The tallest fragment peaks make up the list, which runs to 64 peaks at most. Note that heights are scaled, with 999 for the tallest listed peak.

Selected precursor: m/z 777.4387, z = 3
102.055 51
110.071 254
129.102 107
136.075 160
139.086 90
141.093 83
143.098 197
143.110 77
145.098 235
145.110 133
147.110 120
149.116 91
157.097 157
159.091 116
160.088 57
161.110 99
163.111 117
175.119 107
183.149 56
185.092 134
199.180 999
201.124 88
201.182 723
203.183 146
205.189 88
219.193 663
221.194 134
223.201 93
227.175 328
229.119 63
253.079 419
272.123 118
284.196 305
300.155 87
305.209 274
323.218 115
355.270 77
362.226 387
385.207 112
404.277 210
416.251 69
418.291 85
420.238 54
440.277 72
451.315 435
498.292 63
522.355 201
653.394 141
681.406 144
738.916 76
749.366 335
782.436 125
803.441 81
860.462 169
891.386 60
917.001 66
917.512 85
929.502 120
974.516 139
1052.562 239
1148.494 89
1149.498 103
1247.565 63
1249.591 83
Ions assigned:
  451.315 y1 +K(+304.21)
  522.355 y2 +A
  653.394 y3 +M
  782.436 y4 +E
  929.502 y5 +F
  681.406 y6 2+ +K(+304.21)
  738.916 y7 2+ +D
  803.441 y8 2+ +E
  860.462 y9 2+ +N
  917.001 y10 2+ +I
  974.516 y11 2+ +D
  1052.562 y13 2+ +GV
  227.175 b2 +II
  284.196 b3 +G
  498.292 b5 +VD
  199.180 a2
  272.123 int(GVD)
  385.207 int(IGVD)
  102.055 imm. E
Top candidate: IIGVDINEDK(+304.21)FEMAK(+304.21) (99%)
Share of listed intensity explained: 36%; Bond coverage: 13 of 14; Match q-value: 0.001; Source protein: S-(hydroxymethyl)glutathione dehydrogenase (C7M84_023832, A0A423U2Q9); Taxon: Penaeus vannamei; Precursor neutral mass: 2329.294 Da

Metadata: The biological source of the sample is Penaeus vannamei. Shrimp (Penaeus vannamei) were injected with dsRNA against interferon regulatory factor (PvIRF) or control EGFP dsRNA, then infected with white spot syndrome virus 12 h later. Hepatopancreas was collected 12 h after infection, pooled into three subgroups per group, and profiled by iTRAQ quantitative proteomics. Recorded for this sample: material: hepatopancreas; treatment: white spot syndrome virus infection; time: 12 h post infection. Proteins were digested with trypsin. The spectra were recorded on Q Exactive HF.